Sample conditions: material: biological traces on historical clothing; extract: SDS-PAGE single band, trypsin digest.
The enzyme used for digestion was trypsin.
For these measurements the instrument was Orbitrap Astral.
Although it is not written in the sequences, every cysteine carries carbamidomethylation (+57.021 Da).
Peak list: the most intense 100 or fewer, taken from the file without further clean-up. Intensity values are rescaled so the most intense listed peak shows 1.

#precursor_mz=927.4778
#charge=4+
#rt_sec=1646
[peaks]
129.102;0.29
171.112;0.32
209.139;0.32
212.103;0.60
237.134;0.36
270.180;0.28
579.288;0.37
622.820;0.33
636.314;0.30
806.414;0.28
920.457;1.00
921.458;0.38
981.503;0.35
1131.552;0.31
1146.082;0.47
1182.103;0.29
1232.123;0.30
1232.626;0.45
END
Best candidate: HVQDVGLGNPNITATVEGDTITLKGEVASQEEKEK - 90%
Mods: none
Molecular formula: C157H260N44O59
Error: +3.3 ppm
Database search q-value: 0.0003
Observed mass: 3705.882 Da
Peak labels: 920.457 b9+, 212.103 int(NP), 1146.082 y21++, 1232.626 y23++ iso1, 921.458 b9+ iso1, 579.288 b5+, 237.134 b2+, 981.503 y18++, 622.820 b12++, 209.139 a2+, 171.112 int(GL), 1131.552 b11+, 636.314 b6+, 1232.123 y23++, 129.102 y1-H2O+, 270.180 int(VGL), 806.414 b8+